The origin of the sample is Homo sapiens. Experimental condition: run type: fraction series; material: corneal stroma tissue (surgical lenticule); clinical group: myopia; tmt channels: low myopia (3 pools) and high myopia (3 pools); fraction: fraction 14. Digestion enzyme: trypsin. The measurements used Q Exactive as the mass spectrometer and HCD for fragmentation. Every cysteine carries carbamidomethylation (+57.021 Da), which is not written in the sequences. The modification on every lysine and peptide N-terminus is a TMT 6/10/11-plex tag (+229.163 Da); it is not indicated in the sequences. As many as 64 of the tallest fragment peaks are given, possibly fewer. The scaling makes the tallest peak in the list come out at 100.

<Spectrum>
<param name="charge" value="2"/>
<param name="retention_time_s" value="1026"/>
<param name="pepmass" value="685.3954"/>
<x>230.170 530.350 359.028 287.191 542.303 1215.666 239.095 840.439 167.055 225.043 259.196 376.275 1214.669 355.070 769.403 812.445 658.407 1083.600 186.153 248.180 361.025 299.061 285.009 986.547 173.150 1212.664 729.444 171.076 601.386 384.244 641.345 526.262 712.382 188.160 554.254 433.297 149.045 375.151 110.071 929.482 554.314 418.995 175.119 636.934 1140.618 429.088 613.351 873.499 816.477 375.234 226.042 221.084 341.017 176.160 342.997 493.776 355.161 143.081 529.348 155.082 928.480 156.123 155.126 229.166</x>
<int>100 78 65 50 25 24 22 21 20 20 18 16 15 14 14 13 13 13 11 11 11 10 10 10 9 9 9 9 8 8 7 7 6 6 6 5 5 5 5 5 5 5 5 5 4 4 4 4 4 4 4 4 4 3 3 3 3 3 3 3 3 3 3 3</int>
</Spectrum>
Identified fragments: 376.275 is y1+ +K | 433.297 is y2+ +G | 530.350 is y3+ +P | 601.386 is y4+ +A | 658.407 is y5+ +G | 729.444 is y6+ +A | 816.477 is y7+ +S | 873.499 is y8+ +G | 986.547 is y9+ +P[+15.9949] | 493.776 is y9++ | 1083.600 is y10+ +P | 542.303 is y10++ | 287.191 is b1+ +G | 384.244 is b2+ +P | 554.314 is b4+ +P[+15.9949]G | 641.345 is b5+ +S | 712.382 is b6+ +A | 769.403 is b7+ +G | 840.439 is b8+ +A | 259.196 is a1+ | 613.351 is a5+ | 812.445 is a8+ | 355.161 is internal-PP[+15.9949]GS | 230.170 is cleaved tag
Best match: GPP[+15.9949]GSAGAPGK (90%)
Mods: oxidation on P3
Formula: C54[13C]8H102N14[15N]2O18
Mass error: -0.3 ppm
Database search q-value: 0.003
Protein's organism: Homo sapiens
Precursor neutral mass: 1368.776 Da
Residues the ladder does not order: none